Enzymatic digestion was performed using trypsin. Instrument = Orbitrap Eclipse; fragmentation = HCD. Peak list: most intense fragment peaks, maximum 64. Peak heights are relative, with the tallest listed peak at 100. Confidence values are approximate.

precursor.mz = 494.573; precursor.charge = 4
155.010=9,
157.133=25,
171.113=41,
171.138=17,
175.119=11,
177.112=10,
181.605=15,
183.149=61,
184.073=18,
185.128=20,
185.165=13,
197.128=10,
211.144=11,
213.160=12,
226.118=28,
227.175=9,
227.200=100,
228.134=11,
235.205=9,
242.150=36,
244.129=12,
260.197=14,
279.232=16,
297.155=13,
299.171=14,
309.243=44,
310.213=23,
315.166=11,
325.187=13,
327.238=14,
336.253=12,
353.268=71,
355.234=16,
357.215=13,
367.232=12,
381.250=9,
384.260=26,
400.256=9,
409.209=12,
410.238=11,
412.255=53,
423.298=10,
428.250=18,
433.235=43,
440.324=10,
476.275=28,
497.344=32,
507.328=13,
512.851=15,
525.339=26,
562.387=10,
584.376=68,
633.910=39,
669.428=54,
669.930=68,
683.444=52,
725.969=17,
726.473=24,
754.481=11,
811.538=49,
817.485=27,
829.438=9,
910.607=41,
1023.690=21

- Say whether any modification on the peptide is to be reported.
  No, nothing to report.

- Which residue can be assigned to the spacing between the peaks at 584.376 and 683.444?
  Measured gap 99.068 versus residue mass 99.068: a match to valine (V).

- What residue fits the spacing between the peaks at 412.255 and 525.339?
  The step is 113.084; leucine or isoleucine (L/I) has residue mass 113.084 and matches it.

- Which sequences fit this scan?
  GLGLAIIAGSVLVKVPQVLK
Confidence: 99%

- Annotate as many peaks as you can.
  171.113,b2
226.118,int GSV-H2O
228.134,b3
242.150,int GLA
244.129,int GSV
260.197,y2
315.166,int AGSV
325.187,int VPQ
327.238,int VKV
355.234,int LGLA
357.215,int GSVL
384.260,a5
412.255,b5
440.324,int VLVK
497.344,a6
507.328,b6-H2O
525.339,b6
584.376,y5
633.910,y12++
669.428,y13++
669.930,y13++ iso1
683.444,y6
725.969,y14++
726.473,y14++ iso1
811.538,y7
910.607,y8
1023.690,y9

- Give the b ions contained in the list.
  b2, b3, b5 and b6.

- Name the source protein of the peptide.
  Mannose-P-dolichol utilization defect 1 protein homolog (CG3792, Q9VMW8), residues 40 to 59.